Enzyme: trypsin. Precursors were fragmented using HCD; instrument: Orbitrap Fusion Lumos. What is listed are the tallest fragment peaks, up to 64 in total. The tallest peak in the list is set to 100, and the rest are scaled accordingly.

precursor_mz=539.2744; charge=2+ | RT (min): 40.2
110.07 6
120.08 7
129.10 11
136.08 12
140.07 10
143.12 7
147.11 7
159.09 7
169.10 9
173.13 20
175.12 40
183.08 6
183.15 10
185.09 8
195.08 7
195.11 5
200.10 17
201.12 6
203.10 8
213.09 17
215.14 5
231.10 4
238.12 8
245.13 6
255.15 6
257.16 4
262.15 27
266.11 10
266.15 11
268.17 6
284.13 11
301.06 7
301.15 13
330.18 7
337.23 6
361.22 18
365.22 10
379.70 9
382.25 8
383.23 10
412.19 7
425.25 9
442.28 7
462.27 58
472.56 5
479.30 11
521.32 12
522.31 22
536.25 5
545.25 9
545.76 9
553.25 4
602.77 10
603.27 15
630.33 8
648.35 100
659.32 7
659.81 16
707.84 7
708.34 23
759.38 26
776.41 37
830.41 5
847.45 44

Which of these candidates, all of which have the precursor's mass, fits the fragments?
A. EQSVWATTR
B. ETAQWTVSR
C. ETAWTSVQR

B - ETAQWTVSR.

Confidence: high
Matched peaks: y1 175.12 | y2 262.15 | y3 361.22 | y4 462.27 | y5 648.35 | y6 776.41 | y7 847.45 | b2 231.10 | y2-NH3 245.13 | y6-NH3 759.38 | y6-H2O^2 379.70 | b2-H2O 213.09 | b3-H2O 284.13 | b4-H2O 412.19 | a2 203.10 | int TV-CO 173.13 | int AQ 200.10 | int TV 201.12 | int TAQ 301.15 | Imm-W 159.09